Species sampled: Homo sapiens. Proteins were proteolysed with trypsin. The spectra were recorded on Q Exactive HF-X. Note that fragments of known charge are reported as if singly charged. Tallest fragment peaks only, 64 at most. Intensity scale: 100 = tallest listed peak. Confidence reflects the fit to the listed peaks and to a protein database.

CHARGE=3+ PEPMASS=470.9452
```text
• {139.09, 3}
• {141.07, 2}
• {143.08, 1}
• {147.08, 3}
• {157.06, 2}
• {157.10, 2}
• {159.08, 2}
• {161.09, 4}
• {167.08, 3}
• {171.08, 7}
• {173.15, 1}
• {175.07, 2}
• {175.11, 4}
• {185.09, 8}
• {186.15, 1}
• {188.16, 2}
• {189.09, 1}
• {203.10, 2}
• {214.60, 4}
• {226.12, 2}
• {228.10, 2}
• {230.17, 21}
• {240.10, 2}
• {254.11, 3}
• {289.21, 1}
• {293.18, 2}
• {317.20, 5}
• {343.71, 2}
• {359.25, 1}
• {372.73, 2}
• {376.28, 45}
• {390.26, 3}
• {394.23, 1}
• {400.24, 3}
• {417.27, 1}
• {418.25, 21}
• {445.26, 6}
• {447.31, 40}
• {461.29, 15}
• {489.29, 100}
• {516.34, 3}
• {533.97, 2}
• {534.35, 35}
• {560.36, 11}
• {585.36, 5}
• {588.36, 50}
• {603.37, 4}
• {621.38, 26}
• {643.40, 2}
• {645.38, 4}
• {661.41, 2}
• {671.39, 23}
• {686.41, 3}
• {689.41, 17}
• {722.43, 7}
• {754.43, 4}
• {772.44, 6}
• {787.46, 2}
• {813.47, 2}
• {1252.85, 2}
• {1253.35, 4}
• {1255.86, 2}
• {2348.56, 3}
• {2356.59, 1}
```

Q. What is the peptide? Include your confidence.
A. [+229.1629]-STAVTTSSAK[+229.1629] (prob. 0.99)

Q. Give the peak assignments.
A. 141.07 is internal-SA-H2O | 147.08 is internal-SS-CO | 157.06 is internal-SS-H2O | 159.08 is internal-SA | 161.09 is internal-TS-CO | 171.08 is internal-TS-H2O | 175.07 is internal-SS | 175.11 is internal-TT-CO | 185.09 is internal-TT-H2O | 189.09 is internal-TS | 203.10 is internal-TT | 230.17 is tag ion | 289.21 is a1 | 317.20 is b1 | 359.25 is y1-NH3 | 376.28 is y1 | 390.26 is a2 | 400.24 is b2-H2O | 418.25 is b2 | 447.31 is y2 | 461.29 is a3 | 489.29 is b3 | 516.34 is y3-H2O | 534.35 is y3 | 560.36 is a4 | 588.36 is b4 | 603.37 is y4-H2O | 621.38 is y4 | 661.41 is a5 | 671.39 is b5-H2O | 689.41 is b5 | 722.43 is y5 | 772.44 is b6-H2O

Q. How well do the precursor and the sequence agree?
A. Taking 470.9450 as the calculated m/z, the error equals +0.4 ppm.